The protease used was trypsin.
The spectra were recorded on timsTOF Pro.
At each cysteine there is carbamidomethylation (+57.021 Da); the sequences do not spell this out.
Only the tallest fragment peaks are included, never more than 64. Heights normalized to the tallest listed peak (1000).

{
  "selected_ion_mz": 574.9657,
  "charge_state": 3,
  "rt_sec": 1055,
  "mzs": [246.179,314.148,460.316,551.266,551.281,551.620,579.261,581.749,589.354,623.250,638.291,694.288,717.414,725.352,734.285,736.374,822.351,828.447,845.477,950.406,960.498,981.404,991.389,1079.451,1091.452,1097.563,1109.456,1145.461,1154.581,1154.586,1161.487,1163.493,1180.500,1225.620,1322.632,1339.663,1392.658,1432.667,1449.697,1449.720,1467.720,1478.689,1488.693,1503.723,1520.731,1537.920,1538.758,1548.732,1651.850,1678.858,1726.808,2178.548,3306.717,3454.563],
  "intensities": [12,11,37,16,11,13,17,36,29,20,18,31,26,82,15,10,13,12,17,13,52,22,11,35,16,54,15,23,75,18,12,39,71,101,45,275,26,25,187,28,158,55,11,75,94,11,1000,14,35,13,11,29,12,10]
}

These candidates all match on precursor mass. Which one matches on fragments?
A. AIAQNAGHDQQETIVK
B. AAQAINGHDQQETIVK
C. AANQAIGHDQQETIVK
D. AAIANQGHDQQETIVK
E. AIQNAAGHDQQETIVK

A
How many b and y ions does each candidate match? 13 for A, 9 for B, 9 for C, 10 for D and 11 for E.

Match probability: 99%
Matched peaks:
246.179	y2
314.148	internal AQN
460.316	y4
589.354	y5
717.414	y6
725.352	y13-H2O++
828.447	y7-NH3
845.477	y7
960.498	y8
1097.563	y9
1154.581	y10
1225.620	y11
1322.632	y12-NH3
1339.663	y12
1449.697	y13-H2O
1467.720	y13
1520.731	y14-H2O
1538.758	y14
1651.850	y15